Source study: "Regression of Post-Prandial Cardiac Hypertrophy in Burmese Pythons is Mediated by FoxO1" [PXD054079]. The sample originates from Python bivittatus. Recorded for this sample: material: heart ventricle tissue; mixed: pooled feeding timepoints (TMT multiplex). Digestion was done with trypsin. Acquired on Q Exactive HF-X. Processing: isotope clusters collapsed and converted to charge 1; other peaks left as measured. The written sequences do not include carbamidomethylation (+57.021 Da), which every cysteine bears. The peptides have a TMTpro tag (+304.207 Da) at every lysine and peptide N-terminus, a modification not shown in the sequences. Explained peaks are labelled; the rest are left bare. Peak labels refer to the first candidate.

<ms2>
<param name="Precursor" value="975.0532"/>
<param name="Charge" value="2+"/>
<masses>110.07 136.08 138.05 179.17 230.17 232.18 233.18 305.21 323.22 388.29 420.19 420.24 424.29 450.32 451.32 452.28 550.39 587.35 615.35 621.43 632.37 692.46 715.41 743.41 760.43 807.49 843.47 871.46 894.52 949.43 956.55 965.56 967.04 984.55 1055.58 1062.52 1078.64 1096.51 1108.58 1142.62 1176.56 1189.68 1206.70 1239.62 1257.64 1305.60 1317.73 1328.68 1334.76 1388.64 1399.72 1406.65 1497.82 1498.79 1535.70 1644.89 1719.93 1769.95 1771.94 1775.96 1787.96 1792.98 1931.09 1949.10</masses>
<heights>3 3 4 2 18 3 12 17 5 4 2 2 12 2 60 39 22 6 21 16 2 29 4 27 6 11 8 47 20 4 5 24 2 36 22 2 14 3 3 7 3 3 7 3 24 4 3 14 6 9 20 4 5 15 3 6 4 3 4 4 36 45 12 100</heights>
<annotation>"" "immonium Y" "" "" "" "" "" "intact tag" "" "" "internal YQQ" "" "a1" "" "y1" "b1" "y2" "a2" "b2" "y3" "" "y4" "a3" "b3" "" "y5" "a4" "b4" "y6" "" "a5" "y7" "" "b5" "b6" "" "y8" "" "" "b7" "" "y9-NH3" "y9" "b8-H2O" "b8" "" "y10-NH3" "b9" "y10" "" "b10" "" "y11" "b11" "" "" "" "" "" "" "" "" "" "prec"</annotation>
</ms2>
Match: FYQQIASDAAVK, probability 0.99
Modifications: only the fixed ones
Chemical formula: C77[13C]14H143N17[15N]4O25
Intensity explained: 75%
Bonds covered: 11 of 11
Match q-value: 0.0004
Protein's organism: Python bivittatus